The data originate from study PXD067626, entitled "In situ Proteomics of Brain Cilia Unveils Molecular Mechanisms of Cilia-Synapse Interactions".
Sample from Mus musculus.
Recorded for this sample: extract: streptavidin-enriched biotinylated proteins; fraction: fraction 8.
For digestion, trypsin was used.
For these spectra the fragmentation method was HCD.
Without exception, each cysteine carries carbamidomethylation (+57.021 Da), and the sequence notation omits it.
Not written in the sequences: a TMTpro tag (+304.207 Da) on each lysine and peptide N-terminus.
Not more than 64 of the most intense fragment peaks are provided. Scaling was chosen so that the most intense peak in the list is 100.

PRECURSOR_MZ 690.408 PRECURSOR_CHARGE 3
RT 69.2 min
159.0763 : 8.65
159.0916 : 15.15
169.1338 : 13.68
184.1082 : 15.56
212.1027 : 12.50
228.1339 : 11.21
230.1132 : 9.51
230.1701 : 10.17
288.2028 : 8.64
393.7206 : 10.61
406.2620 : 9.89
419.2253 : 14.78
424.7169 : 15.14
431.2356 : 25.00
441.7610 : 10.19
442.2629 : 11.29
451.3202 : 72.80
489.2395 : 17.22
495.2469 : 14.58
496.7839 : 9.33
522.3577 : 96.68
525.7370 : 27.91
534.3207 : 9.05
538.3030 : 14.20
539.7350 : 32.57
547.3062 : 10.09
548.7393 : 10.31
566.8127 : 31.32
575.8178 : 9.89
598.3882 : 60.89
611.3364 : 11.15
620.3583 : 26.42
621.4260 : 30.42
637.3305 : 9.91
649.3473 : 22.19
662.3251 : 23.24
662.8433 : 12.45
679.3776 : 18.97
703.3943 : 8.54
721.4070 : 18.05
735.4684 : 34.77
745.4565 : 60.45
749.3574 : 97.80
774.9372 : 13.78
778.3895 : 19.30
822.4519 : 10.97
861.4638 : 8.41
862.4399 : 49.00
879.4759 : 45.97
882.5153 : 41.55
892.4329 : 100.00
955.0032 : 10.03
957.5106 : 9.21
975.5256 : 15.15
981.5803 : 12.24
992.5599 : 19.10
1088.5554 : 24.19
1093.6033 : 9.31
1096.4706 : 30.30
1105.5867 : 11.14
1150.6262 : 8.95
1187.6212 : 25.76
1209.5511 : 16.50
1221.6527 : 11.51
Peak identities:
m/z 451.3202: y1+
m/z 522.3577: y2+
m/z 621.4260: y3+
m/z 735.4684: y4+
m/z 620.3583: b3+
m/z 721.4070: b4+
m/z 822.4519: b5+
m/z 879.4759: b6+
m/z 992.5599: b7+
m/z 1093.6033: b8+
m/z 1150.6262: b9+
m/z 703.3943: b4-H2O+
m/z 861.4638: b6-H2O+
m/z 212.1027: internal TGA-H2O
m/z 230.1132: internal TGA
First choice: DTVTTGLTGALNVAK
How sure: uncertain
Other possibilities: DTVTTGLTGAINVAK [uncertain]
These differ only by I and L, which have the same mass.
Neutral mass: 2068.202 Da